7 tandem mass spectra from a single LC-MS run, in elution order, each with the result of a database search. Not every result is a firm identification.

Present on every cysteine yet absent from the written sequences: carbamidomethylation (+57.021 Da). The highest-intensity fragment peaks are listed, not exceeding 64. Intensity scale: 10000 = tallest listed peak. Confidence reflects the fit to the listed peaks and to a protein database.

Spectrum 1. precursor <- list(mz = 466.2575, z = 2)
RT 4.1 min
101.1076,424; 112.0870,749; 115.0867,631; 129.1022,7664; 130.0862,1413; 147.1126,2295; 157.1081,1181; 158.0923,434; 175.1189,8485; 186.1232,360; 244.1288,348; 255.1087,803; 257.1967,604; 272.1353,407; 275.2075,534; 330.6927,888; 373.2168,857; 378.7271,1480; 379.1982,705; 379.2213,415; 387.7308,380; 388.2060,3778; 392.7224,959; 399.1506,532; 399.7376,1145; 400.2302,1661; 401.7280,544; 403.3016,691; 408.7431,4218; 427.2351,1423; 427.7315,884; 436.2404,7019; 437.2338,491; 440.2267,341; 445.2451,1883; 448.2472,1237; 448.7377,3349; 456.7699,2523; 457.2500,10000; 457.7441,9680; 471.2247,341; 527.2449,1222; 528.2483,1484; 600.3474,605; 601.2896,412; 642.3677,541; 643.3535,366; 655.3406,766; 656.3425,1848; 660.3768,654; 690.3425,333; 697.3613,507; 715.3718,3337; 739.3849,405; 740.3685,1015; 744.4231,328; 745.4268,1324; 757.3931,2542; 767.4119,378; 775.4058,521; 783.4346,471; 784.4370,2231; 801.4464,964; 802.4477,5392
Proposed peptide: DRESLRR
Confidence: 80%
Marked peaks:
175.1189 → y1
660.3768 → y5
330.6927 → y5 2+
408.7431 → y6 2+
272.1353 → b2
601.2896 → b5
757.3931 → b6
379.1982 → b6 2+
157.1081 → y1-H2O
158.0923 → y1-NH3
642.3677 → y5-H2O
643.3535 → y5-NH3
399.7376 → y6-H2O 2+
400.2302 → y6-NH3 2+
255.1087 → b2-NH3
739.3849 → b6-H2O
740.3685 → b6-NH3
457.2500 → precursor-H2O 2+
457.7441 → precursor-NH3 2+
112.0870 → Imm-R-NH3

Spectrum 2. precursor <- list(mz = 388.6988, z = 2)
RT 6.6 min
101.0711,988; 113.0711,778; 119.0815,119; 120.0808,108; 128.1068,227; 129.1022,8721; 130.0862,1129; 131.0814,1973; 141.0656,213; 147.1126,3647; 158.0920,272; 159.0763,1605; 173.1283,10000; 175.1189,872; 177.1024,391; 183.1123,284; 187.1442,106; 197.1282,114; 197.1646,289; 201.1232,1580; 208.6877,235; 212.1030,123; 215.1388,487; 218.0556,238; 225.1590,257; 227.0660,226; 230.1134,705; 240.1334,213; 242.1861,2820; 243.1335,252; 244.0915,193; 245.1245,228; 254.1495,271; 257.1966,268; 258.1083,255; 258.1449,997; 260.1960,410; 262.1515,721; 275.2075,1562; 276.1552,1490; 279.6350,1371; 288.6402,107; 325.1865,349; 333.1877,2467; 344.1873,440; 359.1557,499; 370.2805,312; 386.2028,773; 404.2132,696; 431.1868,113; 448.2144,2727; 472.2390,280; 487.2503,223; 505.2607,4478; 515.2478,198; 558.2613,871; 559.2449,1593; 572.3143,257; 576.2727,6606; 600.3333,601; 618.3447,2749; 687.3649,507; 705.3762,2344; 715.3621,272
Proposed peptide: SLQDASR
Confidence: 99%
Marked peaks:
175.1189 → y1
262.1515 → y2
333.1877 → y3
448.2144 → y4
576.2727 → y5
288.6402 → y5 2+
201.1232 → b2
515.2478 → b5
158.0920 → y1-NH3
245.1245 → y2-NH3
431.1868 → y4-NH3
558.2613 → y5-H2O
559.2449 → y5-NH3
279.6350 → y5-H2O 2+
183.1123 → b2-H2O
173.1283 → a2
487.2503 → a5
101.0711 → Imm-Q

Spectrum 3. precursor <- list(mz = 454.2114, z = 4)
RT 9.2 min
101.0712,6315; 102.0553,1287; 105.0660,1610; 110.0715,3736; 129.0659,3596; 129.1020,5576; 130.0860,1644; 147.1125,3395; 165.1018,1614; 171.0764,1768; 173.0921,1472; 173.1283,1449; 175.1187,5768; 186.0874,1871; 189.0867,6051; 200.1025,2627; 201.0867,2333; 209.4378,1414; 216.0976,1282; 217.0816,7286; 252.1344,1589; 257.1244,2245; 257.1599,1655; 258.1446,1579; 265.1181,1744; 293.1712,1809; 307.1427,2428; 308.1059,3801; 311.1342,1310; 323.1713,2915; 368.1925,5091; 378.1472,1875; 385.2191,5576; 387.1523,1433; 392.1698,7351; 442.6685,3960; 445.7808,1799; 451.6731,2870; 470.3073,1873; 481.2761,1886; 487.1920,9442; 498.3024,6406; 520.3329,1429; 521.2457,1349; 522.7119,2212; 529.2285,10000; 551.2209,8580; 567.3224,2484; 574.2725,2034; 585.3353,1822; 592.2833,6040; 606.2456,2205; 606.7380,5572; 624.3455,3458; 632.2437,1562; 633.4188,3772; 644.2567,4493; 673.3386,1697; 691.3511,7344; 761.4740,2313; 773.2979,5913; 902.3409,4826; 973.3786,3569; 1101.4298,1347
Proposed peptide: KAGQLSQGAAEEDHGCR
Confidence: 99%
Marked peaks:
175.1187 → y1
392.1698 → y3
529.2285 → y4
265.1181 → y4 2+
644.2567 → y5
773.2979 → y6
387.1523 → y6 2+
902.3409 → y7
451.6731 → y7 2+
973.3786 → y8
487.1920 → y8 2+
522.7119 → y9 2+
1101.4298 → y10
551.2209 → y10 2+
257.1599 → b3
385.2191 → b4
498.3024 → b5
585.3353 → b6
293.1712 → b6 2+
378.1472 → y6-H2O 2+
442.6685 → y7-H2O 2+
606.2456 → y11-H2O 2+
606.7380 → y11-NH3 2+
368.1925 → b4-NH3
481.2761 → b5-NH3
567.3224 → b6-H2O
470.3073 → a5
129.0659 → internal AG
173.0921 → internal AE-CO
186.0874 → internal GQ
200.1025 → internal GAA
201.0867 → internal AE
216.0976 → internal SQ
257.1244 → internal AGQ
101.0712 → Imm-Q
102.0553 → Imm-E
110.0715 → Imm-H

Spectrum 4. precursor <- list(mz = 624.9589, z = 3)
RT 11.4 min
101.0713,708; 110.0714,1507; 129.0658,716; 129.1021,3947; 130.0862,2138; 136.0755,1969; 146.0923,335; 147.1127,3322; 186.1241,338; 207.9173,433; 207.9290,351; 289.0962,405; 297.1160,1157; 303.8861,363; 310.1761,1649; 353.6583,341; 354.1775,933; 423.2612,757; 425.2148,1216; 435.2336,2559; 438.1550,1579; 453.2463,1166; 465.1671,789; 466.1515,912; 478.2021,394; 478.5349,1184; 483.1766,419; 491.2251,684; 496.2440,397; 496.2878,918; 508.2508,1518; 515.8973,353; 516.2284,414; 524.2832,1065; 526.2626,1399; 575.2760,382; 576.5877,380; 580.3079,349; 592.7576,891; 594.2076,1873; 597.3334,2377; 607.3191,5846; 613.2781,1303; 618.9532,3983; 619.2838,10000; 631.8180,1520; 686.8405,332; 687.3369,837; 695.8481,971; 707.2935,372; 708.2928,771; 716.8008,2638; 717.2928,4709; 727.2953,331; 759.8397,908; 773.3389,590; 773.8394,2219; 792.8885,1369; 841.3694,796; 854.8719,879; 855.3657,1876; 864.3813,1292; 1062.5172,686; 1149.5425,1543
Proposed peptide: QCGHQISACHRDIYK
Confidence: 99%
Marked peaks:
147.1127 → y1
310.1761 → y2
423.2612 → y3
496.2440 → y7 2+
1062.5172 → y8
1149.5425 → y9
575.2760 → y9 2+
631.8180 → y10 2+
695.8481 → y11 2+
792.8885 → y13 2+
289.0962 → b2
483.1766 → b4
129.1021 → y1-H2O
130.0862 → y1-NH3
686.8405 → y11-H2O 2+
687.3369 → y11-NH3 2+
465.1671 → b4-H2O
466.1515 → b4-NH3
594.2076 → b5-NH3
297.1160 → b5-H2O 2+
707.2935 → b6-NH3
353.6583 → b6-H2O 2+
864.3813 → b8-H2O
716.8008 → b12-H2O 2+
717.2928 → b12-NH3 2+
773.3389 → b13-H2O 2+
773.8394 → b13-NH3 2+
854.8719 → b14-H2O 2+
855.3657 → b14-NH3 2+
101.0713 → a1
618.9532 → precursor-H2O 3+
619.2838 → precursor-NH3 3+
110.0714 → Imm-H
136.0755 → Imm-Y

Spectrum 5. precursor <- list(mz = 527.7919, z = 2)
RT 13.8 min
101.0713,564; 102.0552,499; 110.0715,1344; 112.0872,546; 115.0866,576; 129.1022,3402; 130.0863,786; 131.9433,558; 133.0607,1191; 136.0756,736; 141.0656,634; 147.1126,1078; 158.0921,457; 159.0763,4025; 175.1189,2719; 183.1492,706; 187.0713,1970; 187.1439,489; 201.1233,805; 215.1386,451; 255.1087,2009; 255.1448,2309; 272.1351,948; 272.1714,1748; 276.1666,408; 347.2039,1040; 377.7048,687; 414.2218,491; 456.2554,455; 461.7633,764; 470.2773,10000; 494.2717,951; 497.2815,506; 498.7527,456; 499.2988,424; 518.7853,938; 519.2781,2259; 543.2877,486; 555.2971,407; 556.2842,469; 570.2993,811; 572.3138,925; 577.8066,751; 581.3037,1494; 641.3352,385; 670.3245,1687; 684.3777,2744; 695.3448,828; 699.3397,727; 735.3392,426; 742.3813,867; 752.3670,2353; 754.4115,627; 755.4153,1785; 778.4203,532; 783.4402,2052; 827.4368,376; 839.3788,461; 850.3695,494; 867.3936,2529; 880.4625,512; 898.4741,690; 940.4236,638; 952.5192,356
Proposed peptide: DRVGQNLPR
Confidence: 99%
Marked peaks:
175.1189 → y1
272.1714 → y2
499.2988 → y4
684.3777 → y6
783.4402 → y7
470.2773 → y8 2+
272.1351 → b2
556.2842 → b5
670.3245 → b6
880.4625 → b8
158.0921 → y1-NH3
255.1448 → y2-NH3
461.7633 → y8-NH3 2+
255.1087 → b2-NH3
518.7853 → precursor-H2O 2+
519.2781 → precursor-NH3 2+
101.0713 → Imm-Q
112.0872 → Imm-R-NH3

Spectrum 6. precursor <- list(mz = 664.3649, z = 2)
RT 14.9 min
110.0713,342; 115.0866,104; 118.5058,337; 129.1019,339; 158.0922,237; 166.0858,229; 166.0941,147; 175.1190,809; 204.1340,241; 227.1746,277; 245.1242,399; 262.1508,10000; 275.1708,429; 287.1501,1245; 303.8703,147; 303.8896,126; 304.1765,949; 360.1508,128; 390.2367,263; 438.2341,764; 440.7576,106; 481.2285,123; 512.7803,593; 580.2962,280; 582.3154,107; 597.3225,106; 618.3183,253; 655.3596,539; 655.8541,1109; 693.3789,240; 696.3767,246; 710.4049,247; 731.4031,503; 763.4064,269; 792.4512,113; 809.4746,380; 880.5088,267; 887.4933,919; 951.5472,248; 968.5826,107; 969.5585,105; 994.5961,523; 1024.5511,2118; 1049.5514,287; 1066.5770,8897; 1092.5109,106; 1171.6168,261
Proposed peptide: FRHGVIVAADSR
Confidence: 99%
Marked peaks:
175.1190 → y1
262.1508 → y2
618.3183 → y6
731.4031 → y7
887.4933 → y9
1024.5511 → y10
512.7803 → y10 2+
304.1765 → b2
597.3225 → b5
710.4049 → b6
809.4746 → b7
880.5088 → b8
440.7576 → b8 2+
951.5472 → b9
1066.5770 → b10
158.0922 → y1-NH3
245.1242 → y2-NH3
360.1508 → y3-NH3
582.3154 → y11-NH3 2+
287.1501 → b2-NH3
481.2285 → b4-NH3
580.2962 → b5-NH3
693.3789 → b6-NH3
792.4512 → b7-NH3
1049.5514 → b10-NH3
655.3596 → precursor-H2O 2+
655.8541 → precursor-NH3 2+
110.0713 → Imm-H

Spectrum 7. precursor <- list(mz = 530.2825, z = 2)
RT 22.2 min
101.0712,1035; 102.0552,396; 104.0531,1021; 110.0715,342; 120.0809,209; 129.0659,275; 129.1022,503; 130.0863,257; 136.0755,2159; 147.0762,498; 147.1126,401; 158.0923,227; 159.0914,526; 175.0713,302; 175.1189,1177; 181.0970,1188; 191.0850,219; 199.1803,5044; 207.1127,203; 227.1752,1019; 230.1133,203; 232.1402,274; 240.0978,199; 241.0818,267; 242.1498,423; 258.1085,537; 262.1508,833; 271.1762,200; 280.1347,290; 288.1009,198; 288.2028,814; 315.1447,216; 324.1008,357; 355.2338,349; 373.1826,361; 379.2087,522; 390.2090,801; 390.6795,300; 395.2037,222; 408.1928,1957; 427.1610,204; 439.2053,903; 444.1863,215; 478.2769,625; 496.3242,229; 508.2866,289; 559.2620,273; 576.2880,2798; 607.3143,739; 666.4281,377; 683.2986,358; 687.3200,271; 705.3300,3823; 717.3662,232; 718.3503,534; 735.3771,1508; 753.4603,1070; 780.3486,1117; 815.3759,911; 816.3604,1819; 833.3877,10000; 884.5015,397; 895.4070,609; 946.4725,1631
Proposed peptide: IIQEWQSR
Confidence: 99%
Marked peaks:
175.1189 → y1
262.1508 → y2
390.2090 → y3
576.2880 → y4
705.3300 → y5
833.3877 → y6
946.4725 → y7
227.1752 → b2
355.2338 → b3
158.0923 → y1-NH3
373.1826 → y3-NH3
559.2620 → y4-NH3
280.1347 → y4-NH3 2+
687.3200 → y5-H2O
815.3759 → y6-H2O
816.3604 → y6-NH3
408.1928 → y6-H2O 2+
199.1803 → a2
230.1133 → internal QE-CO
240.0978 → internal QE-H2O
242.1498 → internal IQ
258.1085 → internal QE
315.1447 → internal WQ
444.1863 → internal QEW
101.0712 → Imm-Q
102.0552 → Imm-E
159.0914 → Imm-W

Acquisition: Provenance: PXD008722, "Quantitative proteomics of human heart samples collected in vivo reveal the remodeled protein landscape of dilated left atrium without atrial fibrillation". Organism: Homo sapiens. Sample details: material: right atrium biopsy; clinical group: mitral valve regurgitation; fraction: 6. Protein cleavage by trypsin. The measurements used Q Exactive as the mass spectrometer and HCD for fragmentation.